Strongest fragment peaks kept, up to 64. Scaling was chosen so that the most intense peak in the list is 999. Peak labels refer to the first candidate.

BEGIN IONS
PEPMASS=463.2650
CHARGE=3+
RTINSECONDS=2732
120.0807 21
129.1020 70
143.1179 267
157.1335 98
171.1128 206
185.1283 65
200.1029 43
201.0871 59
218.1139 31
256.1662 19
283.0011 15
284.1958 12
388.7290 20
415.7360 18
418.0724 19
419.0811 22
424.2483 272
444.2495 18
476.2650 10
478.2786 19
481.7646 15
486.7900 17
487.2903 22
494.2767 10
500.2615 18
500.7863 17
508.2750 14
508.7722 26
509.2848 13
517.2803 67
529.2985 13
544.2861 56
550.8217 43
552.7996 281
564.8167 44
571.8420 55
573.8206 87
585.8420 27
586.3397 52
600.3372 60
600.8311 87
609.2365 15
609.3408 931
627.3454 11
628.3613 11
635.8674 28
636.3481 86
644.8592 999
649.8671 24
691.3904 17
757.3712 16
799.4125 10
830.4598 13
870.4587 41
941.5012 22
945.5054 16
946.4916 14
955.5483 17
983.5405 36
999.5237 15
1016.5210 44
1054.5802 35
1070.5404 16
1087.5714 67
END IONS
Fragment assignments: 218.11 [y2 +QA], 691.39 [y6], 424.25 [y7^2 +R], 481.76 [y8^2 +D], 517.28 [y9^2 +A], 552.80 [y10^2 +A], 609.34 [y11^2 +I], 644.86 [y12^2 +A], 171.11 [b2 +VA], 284.20 [b3 +I], 500.79 [b9^2], 529.30 [b10^2 +G], 585.84 [b11^2 +I], 649.87 [b12^2 +Q], 200.10 [y2-H2O], 201.09 [y2-NH3], 830.46 [y7-NH3], 415.74 [y7-NH3^2], 1016.52 [y9-NH3], 508.28 [y9-H2O^2], 508.77 [y9-NH3^2], 1087.57 [y10-NH3], 544.29 [y10-NH3^2], 600.34 [y11-H2O^2], 600.83 [y11-NH3^2], 636.35 [y12-NH3^2], 983.54 [b9-NH3], 143.12 [a2], 157.13 [internal-AI-CO], 185.13 [internal-AI], 256.17 [internal-AIA], 120.08 [imm. F]
ID: VAIAADRRFGIQA, very strong
Theoretical neutral mass: 1386.7732 Da
Precursor error: -0.0 ppm
Explained intensity: 83%
Cleavages seen: 11 of 12
Residues the ladder does not order: R8-F9

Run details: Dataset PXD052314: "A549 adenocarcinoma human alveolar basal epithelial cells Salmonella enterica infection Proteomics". The study covers Escherichia coli and Homo sapiens. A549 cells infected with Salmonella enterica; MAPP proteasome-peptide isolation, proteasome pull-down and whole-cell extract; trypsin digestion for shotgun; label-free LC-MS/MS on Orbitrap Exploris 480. Sample details: strain: A549; material: cells. Protease: none. Precursors were fragmented using HCD; instrument: Orbitrap Exploris 480.